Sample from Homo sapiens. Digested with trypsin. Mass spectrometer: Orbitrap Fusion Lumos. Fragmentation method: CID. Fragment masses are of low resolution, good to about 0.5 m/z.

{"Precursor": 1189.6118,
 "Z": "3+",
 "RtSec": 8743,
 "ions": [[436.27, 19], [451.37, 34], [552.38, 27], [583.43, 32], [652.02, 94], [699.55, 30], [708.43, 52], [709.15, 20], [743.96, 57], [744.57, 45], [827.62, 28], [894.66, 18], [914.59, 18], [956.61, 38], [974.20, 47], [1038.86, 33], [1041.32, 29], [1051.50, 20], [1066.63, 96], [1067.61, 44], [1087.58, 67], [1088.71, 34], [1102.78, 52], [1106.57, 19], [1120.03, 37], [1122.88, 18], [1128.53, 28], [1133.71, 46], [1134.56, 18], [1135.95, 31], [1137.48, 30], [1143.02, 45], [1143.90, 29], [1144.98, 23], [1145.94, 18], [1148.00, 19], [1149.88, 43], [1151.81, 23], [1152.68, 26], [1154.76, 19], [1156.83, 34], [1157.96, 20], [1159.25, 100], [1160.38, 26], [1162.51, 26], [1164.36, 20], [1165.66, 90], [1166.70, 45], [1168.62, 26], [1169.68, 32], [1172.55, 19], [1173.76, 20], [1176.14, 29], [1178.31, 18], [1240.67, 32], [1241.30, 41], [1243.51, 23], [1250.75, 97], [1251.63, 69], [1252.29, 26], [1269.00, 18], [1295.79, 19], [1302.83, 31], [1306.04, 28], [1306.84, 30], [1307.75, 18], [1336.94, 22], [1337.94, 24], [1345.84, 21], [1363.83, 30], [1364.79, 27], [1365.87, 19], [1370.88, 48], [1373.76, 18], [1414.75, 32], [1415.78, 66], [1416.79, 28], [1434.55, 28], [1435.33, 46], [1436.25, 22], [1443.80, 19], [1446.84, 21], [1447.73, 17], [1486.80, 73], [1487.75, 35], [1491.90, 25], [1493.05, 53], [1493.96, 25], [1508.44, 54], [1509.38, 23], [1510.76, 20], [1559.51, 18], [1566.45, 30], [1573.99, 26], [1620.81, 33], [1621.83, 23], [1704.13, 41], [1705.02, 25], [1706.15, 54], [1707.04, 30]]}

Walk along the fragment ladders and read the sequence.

A neutral mass of 3565.814 Da follows from the precursor at m/z 1189.6118 with charge 3+.

Reading the y ions from the C-terminus, with water plus a proton (19.018) as the start:
y1 451.37: +432.35 = K(+304.21)
y2 552.38: +101.01 = T
y3 699.55: +147.17 = F
y4 827.62: +128.07 = Q
y5 956.61: +128.99 = E
y6 1087.58: +130.97 = M
y7 1250.75: +163.17 = Y
y8 1363.83: +113.08 = L/I
y9 1491.90: +128.07 = Q
y10 1620.81: +128.91 = E
Step from the final y ion to the whole peptide (MH+): 1946.01 = an open gap

b ions, from the N-terminus, starting at a proton (1.007):
b1 436.27: +435.26 = M with the terminal +304.21
b2 583.43: +147.16 = F
b 894.66: +311.23 = an open gap
b 1066.63: +171.97 = a gap (could be A + T, or D + G, in either order)
b 1165.66: +99.03 = V
b 1302.83: +137.17 = H
b 1415.78: +112.95 = L/I
b 1486.80: +71.02 = A

b 1486.80 plus y 1620.81 differs from the neutral mass plus two protons by 460.22 = an open gap

So far the sequence reads (+304.21)-MF[311.23 Da][171.97 Da]VHLA[460.22 Da]EQLYMEQFTK(+304.21), with masses in place of the unread parts. Mass does not tell L from I, so L stands for either.

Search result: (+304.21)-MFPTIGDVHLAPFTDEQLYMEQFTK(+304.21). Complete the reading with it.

The gap of 311.23 is PTI, calculated 311.185.
The gap of 171.97 is GD, calculated 172.048.
The gap of 460.22 is PFTD, calculated 460.196.
Calculated mass 3565.812 Da; observed 3565.814 Da.

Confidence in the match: 0.99
Fragment annotation: y1 = 451.37, y2 = 552.38, y3 = 699.55, y4 = 827.62, y5 = 956.61, y6 = 1087.58, y7 = 1250.75, y8 = 1363.83, y9 = 1491.90, y10 = 1620.81, y14(2+) = 1041.32, y23(2+) = 1493.05, y24(2+) = 1566.45, b1 = 436.27, b2 = 583.43, b5 = 894.66, b7 = 1066.63, b8 = 1165.66, b9 = 1302.83, b9(2+) = 652.02, b10 = 1415.78, b10(2+) = 708.43, b11 = 1486.80, b11(2+) = 743.96, b15(2+) = 974.20, b16(2+) = 1038.86, b17(2+) = 1102.78, b18(2+) = 1159.25, b19(2+) = 1240.67, b20(2+) = 1306.04, b21(2+) = 1370.88, b23(2+) = 1508.44, b7+i = 1067.61, y6+i = 1088.71, b8+i = 1166.70, y7+i = 1251.63, y8+i = 1364.79, b10+i = 1416.79, b11+i = 1487.75, y10+i = 1621.83